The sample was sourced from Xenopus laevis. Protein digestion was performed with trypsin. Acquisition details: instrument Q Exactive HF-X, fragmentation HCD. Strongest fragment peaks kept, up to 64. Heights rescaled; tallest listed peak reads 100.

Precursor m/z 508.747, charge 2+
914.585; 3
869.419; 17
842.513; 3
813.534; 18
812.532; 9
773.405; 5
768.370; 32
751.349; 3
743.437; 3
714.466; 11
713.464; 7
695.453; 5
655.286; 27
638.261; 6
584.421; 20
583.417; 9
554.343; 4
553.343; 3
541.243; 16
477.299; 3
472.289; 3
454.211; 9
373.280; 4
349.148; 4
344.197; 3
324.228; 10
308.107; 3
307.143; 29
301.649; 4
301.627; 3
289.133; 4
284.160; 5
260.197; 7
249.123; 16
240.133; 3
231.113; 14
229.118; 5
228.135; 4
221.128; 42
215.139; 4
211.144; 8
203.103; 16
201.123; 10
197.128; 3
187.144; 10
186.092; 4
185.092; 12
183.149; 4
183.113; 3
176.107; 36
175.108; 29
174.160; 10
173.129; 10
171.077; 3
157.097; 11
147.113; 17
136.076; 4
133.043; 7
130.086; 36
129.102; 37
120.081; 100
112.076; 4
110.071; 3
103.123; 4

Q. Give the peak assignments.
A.
y1 +K 147.113
y2 +C(+57.02) 307.143
y3 +F 454.211
y4 +S 541.243
y5 +N 655.286
y6 +L 768.370
y7 +T 869.419
b2 +FT 249.123
y1-H2O 129.102
y1-NH3 130.086
y2-H2O 289.133
y5-NH3 638.261
y6-NH3 751.349
b2-H2O 231.113
b3-H2O 344.197
a2 221.128
internal-TL-CO 187.144
internal-TL-H2O 197.128
internal-TL 215.139
internal-LN 228.135
internal-FC(+57.02) 308.107
internal-NSF 349.148
imm(F) 120.081
imm(C(cam)) 133.043

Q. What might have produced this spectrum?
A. FTLNSFC(+57.02)K
Match probability: 99%
Other candidates: n/a

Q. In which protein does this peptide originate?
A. Lumican (lum.L, Q7SYS8), residues 304 to 311 (other genes whose proteins hold it: 2).

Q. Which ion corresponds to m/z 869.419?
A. m/z 869.419 is due to y7, that is, the last 7 residues (TLNSFCK), charge 1+.

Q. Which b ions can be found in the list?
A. b2.

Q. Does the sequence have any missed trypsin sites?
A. No missed cleavages.